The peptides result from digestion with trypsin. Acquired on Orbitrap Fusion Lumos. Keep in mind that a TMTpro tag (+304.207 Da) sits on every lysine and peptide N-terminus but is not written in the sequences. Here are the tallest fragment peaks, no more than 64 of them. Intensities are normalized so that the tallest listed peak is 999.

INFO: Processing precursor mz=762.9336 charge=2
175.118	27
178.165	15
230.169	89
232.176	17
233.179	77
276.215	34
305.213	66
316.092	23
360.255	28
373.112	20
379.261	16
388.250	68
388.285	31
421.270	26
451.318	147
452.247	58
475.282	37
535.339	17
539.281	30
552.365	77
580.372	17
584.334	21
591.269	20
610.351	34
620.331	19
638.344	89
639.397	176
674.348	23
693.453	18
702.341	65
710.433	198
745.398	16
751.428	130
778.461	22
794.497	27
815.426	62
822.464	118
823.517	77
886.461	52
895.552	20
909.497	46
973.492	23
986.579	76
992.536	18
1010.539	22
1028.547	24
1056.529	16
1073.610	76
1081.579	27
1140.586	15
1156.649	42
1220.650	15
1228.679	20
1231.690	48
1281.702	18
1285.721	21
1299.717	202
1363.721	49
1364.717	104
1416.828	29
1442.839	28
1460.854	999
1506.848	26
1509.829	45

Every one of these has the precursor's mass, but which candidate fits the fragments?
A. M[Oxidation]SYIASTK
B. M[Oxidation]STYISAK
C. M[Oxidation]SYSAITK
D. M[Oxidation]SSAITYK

The answer is A.

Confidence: 99%
Matched peaks: 305.213 tag ion | 451.318 y1 | 452.247 b1 | 475.282 b2-CH4SO | 535.339 y2-NH3 | 539.281 b2 | 552.365 y2 | 638.344 b3-CH4SO | 639.397 y3 | 674.348 a3 | 702.341 b3 | 710.433 y4 | 751.428 b4-CH4SO | 815.426 b4 | 822.464 b5-CH4SO | 823.517 y5 | 886.461 b5 | 909.497 b6-CH4SO | 973.492 b6 | 986.579 y6 | 1010.539 b7-CH4SO | 1056.529 b7-H2O | 1073.610 y7